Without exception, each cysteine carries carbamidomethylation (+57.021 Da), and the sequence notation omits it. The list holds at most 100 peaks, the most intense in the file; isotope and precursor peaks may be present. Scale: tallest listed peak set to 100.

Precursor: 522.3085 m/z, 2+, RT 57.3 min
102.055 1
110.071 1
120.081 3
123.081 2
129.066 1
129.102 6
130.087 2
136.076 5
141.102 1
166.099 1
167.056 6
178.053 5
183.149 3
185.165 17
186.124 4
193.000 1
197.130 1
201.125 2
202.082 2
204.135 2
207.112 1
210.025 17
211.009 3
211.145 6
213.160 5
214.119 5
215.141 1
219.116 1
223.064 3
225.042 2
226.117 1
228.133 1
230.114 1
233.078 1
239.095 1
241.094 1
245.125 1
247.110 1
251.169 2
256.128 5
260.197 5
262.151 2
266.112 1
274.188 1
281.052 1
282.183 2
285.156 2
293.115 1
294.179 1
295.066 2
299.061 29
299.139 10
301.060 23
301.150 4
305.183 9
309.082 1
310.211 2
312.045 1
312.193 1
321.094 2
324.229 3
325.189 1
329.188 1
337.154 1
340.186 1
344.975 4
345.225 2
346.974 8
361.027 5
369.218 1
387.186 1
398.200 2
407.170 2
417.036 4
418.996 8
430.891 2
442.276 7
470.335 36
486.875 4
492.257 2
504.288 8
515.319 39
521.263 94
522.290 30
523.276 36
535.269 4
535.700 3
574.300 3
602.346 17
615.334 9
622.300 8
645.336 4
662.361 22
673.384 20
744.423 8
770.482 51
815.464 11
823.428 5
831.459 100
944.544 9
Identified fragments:
m/z 129.10: y1-H2O
m/z 130.09: y1-NH3
m/z 185.17: a2
m/z 186.12: y2-H2O
m/z 204.14: y2
m/z 213.16: b2
m/z 230.11: SAA internal
m/z 256.13: ASP internal
m/z 282.18: b3-H2O
m/z 305.18: y3
m/z 312.19: PLT internal
m/z 515.32: y5
m/z 602.35: y6
m/z 673.38: y7
m/z 744.42: y8
m/z 831.46: y9
m/z 944.54: y10
Putative peptide: VLSAASPLTGK (confidence 0.99)
Chemical formula: C46H82N12O15; Calculated monoisotopic mass: 1042.6023 Da; Precursor error: +0.2 ppm; Explained intensity: 31%; Backbone bonds with an ion: 8 of 10; From protein: Uncharacterized protein (CHLRE_09g405500v5, A0A2K3DF70); Measured neutral mass: 1042.602 Da

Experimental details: Taxonomy: Chlamydomonas reinhardtii. Experimental condition: material: isolated lipid droplets; treatment: nitrogen starvation; genotype: abhd1-2 knockout. The proteins underwent trypsin digestion. Instrument for these spectra: Q Exactive HF.